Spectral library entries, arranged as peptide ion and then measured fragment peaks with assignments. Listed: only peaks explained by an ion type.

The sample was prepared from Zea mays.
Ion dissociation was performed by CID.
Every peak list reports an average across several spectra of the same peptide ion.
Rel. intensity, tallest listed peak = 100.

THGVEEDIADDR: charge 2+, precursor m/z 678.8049
(239.109 28) [b2], (290.138 24) [y2], (296.129 16) [b3], (367.199 9) [a4], (395.197 20) [b4],
(524.238 17) [b5], (589.285 19) [y5], (628.273 58) [y11^2], (704.309 15) [y6], (768.305 15) [b7],
(833.350 17) [y7], (962.393 39) [y8], (1061.462 16) [y9], (1067.449 16) [b10], (1118.480 100) [y10],
(1182.472 6) [b11]
Confidence: firm, 99%

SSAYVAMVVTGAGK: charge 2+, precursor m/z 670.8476
(228.093 9) [b3-H2O], (246.107 3) [b3], (263.132 3) [YV internal], (275.167 2) [y3], (332.188 10) [y4],
(381.174 11) [a4], (391.151 4) [b4-H2O], (409.167 18) [b4], (410.165 2) [b4 13C], (433.234 30) [y5],
(480.237 7) [a5], (490.222 4) [b5-H2O], (508.232 4) [b5], (532.301 19) [y6], (561.258 5) [b6-H2O],
(579.273 6) [b6], (631.369 25) [y7], (710.308 5) [b7], (762.408 38) [y8], (815.432 3) [y9-H2O],
(833.443 100) [y9], (932.508 45) [y10], (1095.575 8) [y11], (1096.576 8) [y11 13C], (1166.609 5) [y12]
Confidence: firm, 99%

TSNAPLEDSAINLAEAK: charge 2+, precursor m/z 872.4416
(303.125 30) [b3], (346.167 16) [a4], (347.186 8) [y3], (374.160 73) [b4], (418.223 14) [y4],
(471.214 10) [b5], (584.297 17) [b6], (645.348 29) [y6], (685.852 100) [y13^2], (696.312 8) [b7-NH3],
(713.338 20) [b7], (721.371 30) [y14^2], (758.431 15) [y7], (778.390 13) [y15^2], (829.468 15) [y8],
(863.427 13) [parent-H2O^2], (863.921 29) [parent-NH3^2], (916.498 20) [y9], (1031.524 33) [y10], (1099.514 7) [b11],
(1160.567 20) [y11], (1370.699 47) [y13]
Confidence: firm, 99%

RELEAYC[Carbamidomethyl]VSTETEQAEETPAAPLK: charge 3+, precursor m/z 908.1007
(357.244 65) [y3], (428.278 23) [y4], (461.703 7) [b7^2], (568.792 13) [y11-H2O^2], (571.308 8) [a5],
(577.795 18) [y11^2], (596.267 14) [b10-H2O^2], (596.368 100) [y6], (599.308 13) [b5], (660.796 15) [b11-H2O^2],
(661.291 18) [b11-NH3^2], (669.792 13) [b11^2], (692.833 9) [y13^2], (697.412 58) [y7], (711.315 22) [b12-H2O^2],
(720.315 20) [b12^2], (757.354 7) [y14^2], (762.366 56) [b6], (775.829 17) [b13-H2O^2], (784.835 4) [b13^2],
(807.892 10) [y15^2], (826.456 48) [y8], (827.446 5) [y8 13C], (848.864 36) [b14^2], (849.370 49) [b14^2 13C],
(875.372 9) [b15-H2O^2], (875.884 12) [b15-NH3^2], (884.384 44) [b15^2], (902.083 20) [parent-H2O^3], (922.392 27) [b7],
(937.498 6) [y9-H2O], (948.910 19) [b16^2], (955.498 80) [y9], (1004.417 10) [b8-NH3], (1013.431 13) [b17^2],
(1021.463 31) [b8], (1026.530 49) [y10], (1054.943 11) [b18-H2O^2], (1063.950 62) [b18^2], (1108.500 5) [b9],
(1154.585 20) [y11], (1183.504 63) [b21^2]
Confidence: firm, 99%

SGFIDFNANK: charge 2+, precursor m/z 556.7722
(261.151 6) [y2], (292.123 6) [b3], (332.188 5) [y3], (377.138 5) [DFN internal], (446.228 6) [y4],
(448.174 3) [DFNA internal], (520.232 5) [b5], (576.264 3) [y5-NH3], (593.296 25) [y5], (691.296 10) [y6-NH3],
(708.321 100) [y6], (804.375 4) [y7-NH3], (821.402 67) [y7], (834.369 3) [b8-H2O], (968.466 13) [y8],
(1025.493 4) [y9]
Confidence: firm, 99%